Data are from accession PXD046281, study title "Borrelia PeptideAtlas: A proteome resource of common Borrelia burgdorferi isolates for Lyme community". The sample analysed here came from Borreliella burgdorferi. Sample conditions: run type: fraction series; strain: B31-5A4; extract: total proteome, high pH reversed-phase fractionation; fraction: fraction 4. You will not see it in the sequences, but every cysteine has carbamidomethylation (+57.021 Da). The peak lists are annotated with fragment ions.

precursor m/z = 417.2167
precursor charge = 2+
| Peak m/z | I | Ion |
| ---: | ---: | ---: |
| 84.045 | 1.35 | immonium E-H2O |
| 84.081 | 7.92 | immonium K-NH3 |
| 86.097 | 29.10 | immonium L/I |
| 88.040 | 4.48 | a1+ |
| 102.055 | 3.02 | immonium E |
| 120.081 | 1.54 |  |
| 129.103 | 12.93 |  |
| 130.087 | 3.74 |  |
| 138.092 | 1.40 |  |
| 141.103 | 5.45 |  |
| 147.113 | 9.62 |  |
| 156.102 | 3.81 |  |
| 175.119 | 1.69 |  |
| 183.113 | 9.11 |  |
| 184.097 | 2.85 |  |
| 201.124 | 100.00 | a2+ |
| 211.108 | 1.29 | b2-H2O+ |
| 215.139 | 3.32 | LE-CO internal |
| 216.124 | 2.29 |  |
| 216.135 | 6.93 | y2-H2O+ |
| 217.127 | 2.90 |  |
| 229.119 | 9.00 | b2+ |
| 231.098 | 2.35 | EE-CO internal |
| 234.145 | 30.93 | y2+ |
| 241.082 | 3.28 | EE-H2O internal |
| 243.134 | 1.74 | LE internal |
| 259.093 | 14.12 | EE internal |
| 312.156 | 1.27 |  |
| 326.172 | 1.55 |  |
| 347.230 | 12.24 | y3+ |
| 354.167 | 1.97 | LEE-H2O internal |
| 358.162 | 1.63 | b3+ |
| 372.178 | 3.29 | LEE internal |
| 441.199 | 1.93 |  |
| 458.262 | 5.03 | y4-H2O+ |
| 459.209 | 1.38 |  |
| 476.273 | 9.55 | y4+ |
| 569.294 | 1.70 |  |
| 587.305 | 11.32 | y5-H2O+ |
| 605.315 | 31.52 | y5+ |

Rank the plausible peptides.
1) N[+0.9840]LEEIKS | 0.99

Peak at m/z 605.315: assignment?
The m/z 605.315 peak is y5+, meaning the last 5 residues (EEIKS), charge 1+.

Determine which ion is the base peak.
m/z 201.124 is due to a2+, that is, the first 2 residues (NL), charge 1+, minus CO.